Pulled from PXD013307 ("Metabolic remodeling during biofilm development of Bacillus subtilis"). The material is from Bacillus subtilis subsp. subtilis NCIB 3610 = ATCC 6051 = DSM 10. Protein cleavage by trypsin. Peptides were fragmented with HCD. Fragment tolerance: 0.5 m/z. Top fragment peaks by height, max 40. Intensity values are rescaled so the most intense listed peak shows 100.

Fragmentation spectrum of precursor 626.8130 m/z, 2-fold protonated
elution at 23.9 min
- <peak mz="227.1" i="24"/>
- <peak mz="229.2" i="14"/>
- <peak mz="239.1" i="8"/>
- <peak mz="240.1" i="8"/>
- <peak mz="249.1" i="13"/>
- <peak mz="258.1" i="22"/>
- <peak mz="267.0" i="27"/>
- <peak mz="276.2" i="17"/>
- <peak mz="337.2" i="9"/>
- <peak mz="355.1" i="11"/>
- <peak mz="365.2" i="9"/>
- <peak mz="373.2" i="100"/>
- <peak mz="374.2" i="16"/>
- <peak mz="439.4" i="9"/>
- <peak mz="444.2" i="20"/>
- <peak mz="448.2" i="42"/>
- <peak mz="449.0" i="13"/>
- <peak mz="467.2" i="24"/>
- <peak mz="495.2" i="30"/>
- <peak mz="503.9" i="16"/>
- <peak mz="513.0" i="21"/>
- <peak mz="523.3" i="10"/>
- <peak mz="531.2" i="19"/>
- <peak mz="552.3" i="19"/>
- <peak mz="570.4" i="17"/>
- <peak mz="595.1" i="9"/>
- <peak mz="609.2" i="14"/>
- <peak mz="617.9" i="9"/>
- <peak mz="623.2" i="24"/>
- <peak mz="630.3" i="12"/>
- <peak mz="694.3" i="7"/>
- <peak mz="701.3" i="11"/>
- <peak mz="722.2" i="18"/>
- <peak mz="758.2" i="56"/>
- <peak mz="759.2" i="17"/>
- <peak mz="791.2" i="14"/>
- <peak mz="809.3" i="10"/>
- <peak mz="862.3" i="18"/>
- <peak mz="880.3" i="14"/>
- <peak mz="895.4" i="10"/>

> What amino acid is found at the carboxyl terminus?
Lysine, i.e. K.

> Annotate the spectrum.
276.2,y2
373.2,y3
444.2,y4
531.2,y5
630.3,y6
701.3,y7
758.2,y8
895.4,y9
448.2,y9^2
513.0,y10^2
570.4,y11^2
229.2,b2
495.2,b4
552.3,b5
623.2,b6
722.2,b7
809.3,b8
880.3,b9
258.1,y2-H2O
355.1,y3-H2O
791.2,b8-H2O
862.3,b9-H2O
467.2,a4
694.3,a7
617.9,p-H2O^2
374.2,y3 13C
759.2,y8 13C

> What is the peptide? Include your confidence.
* LDEHGAVSAPEK (99%)

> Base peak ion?
m/z 373.2 is assigned as y3, that is, the last 3 residues (PEK), charge 1+.